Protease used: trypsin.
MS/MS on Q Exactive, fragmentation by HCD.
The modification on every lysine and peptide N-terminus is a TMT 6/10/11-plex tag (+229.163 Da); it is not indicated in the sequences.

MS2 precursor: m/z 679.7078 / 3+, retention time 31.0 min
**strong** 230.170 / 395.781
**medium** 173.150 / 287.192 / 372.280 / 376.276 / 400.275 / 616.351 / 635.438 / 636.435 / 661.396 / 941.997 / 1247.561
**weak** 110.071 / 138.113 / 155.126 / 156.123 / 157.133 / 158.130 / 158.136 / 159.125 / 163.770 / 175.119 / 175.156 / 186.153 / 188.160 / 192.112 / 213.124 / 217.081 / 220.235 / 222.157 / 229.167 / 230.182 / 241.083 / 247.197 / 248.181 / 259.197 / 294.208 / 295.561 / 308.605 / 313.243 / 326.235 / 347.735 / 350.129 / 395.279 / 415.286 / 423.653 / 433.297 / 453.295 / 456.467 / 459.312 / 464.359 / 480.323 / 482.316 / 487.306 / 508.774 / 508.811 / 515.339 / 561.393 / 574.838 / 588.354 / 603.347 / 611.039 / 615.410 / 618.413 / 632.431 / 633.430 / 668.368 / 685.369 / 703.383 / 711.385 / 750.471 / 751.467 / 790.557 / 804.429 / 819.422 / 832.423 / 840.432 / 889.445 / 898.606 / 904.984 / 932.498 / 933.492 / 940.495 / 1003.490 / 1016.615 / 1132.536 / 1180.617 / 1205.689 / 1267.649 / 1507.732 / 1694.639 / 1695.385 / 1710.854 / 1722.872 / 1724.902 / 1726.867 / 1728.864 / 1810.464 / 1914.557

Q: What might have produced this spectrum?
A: GLSESEGNEDGKK (probable)

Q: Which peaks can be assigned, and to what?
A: 230.170 tag ion, 395.781 y3++, 376.276 y1, 287.192 b1, 372.280 a2, 400.275 b2, 616.351 b4, 1247.561 b10, 588.354 a4, 487.306 b3, 703.383 b5, 790.557 y3, 259.197 a1, 804.429 a6, 603.347 y7++, 453.295 y4++, 832.423 b6, 711.385 y9++, 819.422 y11++, 459.312 a3, 1132.536 b9, 1205.689 y7, 1003.490 b8, 574.838 y6++, 508.811 y5-H2O++, 889.445 b7, 1016.615 y5-H2O, 685.369 b5-H2O